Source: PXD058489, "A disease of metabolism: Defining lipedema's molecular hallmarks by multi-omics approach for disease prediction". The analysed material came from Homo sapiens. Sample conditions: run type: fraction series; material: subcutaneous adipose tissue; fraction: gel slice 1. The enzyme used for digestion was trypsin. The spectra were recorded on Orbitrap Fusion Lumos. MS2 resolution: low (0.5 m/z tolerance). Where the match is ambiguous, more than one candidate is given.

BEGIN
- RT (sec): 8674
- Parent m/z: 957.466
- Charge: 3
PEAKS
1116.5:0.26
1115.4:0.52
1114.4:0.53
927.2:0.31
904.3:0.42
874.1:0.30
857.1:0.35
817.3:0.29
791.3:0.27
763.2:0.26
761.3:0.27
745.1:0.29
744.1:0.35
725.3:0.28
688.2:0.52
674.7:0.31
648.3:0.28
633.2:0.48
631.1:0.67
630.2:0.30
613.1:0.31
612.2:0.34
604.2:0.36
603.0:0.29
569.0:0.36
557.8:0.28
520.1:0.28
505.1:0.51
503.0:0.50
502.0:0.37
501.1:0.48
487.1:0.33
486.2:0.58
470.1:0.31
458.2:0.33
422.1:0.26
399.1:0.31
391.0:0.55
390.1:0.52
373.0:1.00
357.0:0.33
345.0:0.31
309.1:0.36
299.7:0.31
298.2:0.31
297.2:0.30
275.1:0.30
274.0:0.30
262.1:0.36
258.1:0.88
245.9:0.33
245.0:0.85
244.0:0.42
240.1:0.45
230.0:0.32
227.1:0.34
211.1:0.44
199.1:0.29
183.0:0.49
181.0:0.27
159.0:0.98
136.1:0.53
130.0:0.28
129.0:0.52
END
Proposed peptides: {"QEFGWLIPM(+15.99)QLM(+15.99)SYPLSEGQLDQK": "near certain"}
Share of listed intensity explained: 29%; Backbone bonds with an ion: 12 of 23; Protein match: Liver carboxylesterase 1 (CES1, P23141); Residues: 353-376; Species: Homo sapiens; Residues the ladder does not order: Q1-E2, F3-W5, P8-Y14, D22-K24
What each peak is:
390.1 y3 +DQK
503.0 y4 +L
631.1 y5 +Q
688.2 y6 +G
817.3 y7 +E
904.3 y8 +S
1114.4 y10 +PL
557.8 y10++
258.1 b2 +QE
648.3 b5 +FGW
761.3 b6 +L
874.1 b7 +I
927.2 b15++
230.0 a2
136.1 immonium Y
159.0 immonium W